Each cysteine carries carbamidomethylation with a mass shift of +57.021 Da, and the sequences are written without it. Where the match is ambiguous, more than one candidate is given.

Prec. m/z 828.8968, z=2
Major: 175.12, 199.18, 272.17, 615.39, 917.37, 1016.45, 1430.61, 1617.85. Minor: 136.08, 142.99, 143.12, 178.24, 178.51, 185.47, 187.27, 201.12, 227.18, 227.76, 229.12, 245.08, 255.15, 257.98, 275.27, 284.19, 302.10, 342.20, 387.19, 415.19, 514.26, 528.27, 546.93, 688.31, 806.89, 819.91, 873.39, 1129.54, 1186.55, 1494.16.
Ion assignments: y1 (175.12) | y2 (272.17) | y3 (387.19) | y5 (688.31) | y7 (917.37) | y8 (1016.45) | y9 (1129.54) | y10 (1186.55) | y12 (1430.61) | b2 (227.18) | b3 (342.20) | b5 (528.27) | y2-NH3 (255.15) | a2 (199.18) | parent-H2O^2+ (819.91) | int(ID-CO) (201.12) | int(ID) (229.12) | int(DE) (245.08) | int(DEG) (302.10) | int(IDEG) (415.19)
Putative peptide: LIDEGIVNDWDDPR
How sure: 0.99
Intensity explained: 80%; Cleavages seen: 10 of 13; Protein match: Probable glutamine--tRNA ligase (LOC113508384, A0A7E5X451); Residues: 509-522; Observed mass: 1655.779 Da; Order not shown by the fragments: N8-D9, W10-D11

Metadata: Species in the dataset: Spodoptera frugiperda and Trichoplusia ni. Conditions of this sample: strain: High Five; material: cells; extract: tryptic peptides, high pH reversed-phase prefractionated; method: MaxQuant Andromeda peak list, HCD FTMS. Digestion protease: trypsin. These are deconvoluted peaks, so an ion of higher charge, the precursor included, can appear at its 1+ m/z.